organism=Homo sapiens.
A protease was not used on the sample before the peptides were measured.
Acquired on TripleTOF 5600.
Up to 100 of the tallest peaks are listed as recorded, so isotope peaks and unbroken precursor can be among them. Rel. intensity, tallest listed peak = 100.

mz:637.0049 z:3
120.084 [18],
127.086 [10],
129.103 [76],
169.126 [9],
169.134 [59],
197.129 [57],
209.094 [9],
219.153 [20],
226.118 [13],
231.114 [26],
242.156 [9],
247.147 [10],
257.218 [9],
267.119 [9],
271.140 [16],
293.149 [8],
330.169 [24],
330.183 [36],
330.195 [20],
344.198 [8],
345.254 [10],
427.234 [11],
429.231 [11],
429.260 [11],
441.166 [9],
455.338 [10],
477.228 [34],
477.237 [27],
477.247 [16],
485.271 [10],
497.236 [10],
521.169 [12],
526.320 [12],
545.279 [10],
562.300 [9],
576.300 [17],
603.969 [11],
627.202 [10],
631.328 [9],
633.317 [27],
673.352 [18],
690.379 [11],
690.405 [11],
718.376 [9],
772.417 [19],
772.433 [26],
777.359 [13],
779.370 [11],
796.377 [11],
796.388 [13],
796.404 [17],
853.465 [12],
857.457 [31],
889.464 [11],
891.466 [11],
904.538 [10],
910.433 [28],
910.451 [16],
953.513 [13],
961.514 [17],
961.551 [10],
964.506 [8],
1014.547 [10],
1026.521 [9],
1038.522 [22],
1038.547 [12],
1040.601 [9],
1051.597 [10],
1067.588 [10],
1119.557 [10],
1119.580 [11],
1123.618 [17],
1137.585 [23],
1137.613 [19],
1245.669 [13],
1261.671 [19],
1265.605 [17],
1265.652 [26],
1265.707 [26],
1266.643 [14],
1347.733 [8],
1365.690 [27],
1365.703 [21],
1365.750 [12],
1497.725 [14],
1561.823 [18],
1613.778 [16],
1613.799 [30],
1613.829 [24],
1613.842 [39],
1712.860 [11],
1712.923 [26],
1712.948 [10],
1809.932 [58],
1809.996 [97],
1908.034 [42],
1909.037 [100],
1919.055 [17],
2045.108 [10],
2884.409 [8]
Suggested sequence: VPVFTVEVKNYGVKNSE (99%)
Modifications: none
Calculated monoisotopic mass: 1907.9993 Da
Share of listed intensity explained: 30%
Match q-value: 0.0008
Taxon: Homo sapiens
Measured neutral mass: 1907.993 Da
Order not fixed by the main ion series: F4-T5, V6-E7, K14-E17
Labelled peaks: 477.228: y4, 576.300: y5, 633.317: y6, 796.388: y7, 910.433: y8, 1038.522: y9, 1137.585: y10, 1365.703: y12, 1613.829: y14, 1712.860: y15, 1809.932: y16, 197.129: b2, 772.417: b7, 779.370: y7-NH3, 1119.580: y10-H2O, 853.465: b8-H2O, 772.433: b14-NH3++, 169.134: a2, 631.328: parent-NH3+++, 330.169: internal TVE, 344.198: internal PVF, 429.231: internal TVEV, 477.237: internal FTVE, 673.352: internal PVFTVE